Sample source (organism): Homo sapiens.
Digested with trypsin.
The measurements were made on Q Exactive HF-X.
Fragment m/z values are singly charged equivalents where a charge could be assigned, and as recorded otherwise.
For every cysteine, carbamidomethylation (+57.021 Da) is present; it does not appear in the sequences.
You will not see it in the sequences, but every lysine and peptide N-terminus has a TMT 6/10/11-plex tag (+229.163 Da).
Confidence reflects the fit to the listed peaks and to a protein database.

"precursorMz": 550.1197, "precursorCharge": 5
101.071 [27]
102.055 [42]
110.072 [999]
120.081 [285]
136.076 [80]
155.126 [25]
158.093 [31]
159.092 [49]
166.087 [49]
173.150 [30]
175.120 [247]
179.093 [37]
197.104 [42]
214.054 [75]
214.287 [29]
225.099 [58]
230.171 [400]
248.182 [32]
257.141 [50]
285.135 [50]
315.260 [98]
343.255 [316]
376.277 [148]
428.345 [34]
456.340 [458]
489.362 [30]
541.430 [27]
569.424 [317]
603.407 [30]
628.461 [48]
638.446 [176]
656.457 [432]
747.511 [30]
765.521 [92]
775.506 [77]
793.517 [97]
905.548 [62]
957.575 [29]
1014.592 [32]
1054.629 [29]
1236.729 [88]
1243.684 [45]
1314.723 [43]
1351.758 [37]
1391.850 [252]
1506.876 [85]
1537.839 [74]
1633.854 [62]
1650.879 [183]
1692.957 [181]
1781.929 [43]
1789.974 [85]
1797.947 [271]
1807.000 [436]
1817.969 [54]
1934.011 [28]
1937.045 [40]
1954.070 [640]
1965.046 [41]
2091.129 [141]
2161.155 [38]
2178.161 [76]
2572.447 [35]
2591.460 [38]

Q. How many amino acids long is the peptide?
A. 16 residues in total.

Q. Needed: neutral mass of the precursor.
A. Multiplying (m/z − 1.00728) by 5 gives a neutral mass of 2745.562 Da.

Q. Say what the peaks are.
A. 102.055: immonium E; 110.072: immonium H; 120.081: immonium F; 158.093: y1-NH3; 159.092: immonium W; 175.120: y1; 197.104: SH-CO internal; 225.099: SH internal; 230.171: intact tag; 257.141: HF-CO internal; 285.135: HF internal; 315.260: a1; 343.255: b1; 428.345: a2; 456.340: b2; 541.430: a3; 569.424: b3; 628.461: a4; 638.446: b4-H2O; 656.457: b4; 765.521: a5; 775.506: b5-H2O; 793.517: b5; 905.548: y5; 1054.629: b7; 1391.850: y7; 1506.876: y8; 1692.957: y9; 1789.974: y10-NH3; 1807.000: y10; 1937.045: y11-NH3; 1954.070: y11; 2091.129: y12; 2178.161: y13; 2572.447: b15

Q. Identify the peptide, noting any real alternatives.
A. ILLSHFNWDKEKLMER
P(correct): 0.99

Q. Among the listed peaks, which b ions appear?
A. b1, b2, b3, b4, b5, b7 and b15.

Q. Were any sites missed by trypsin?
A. Number missed: 2, directly after K10 and K12.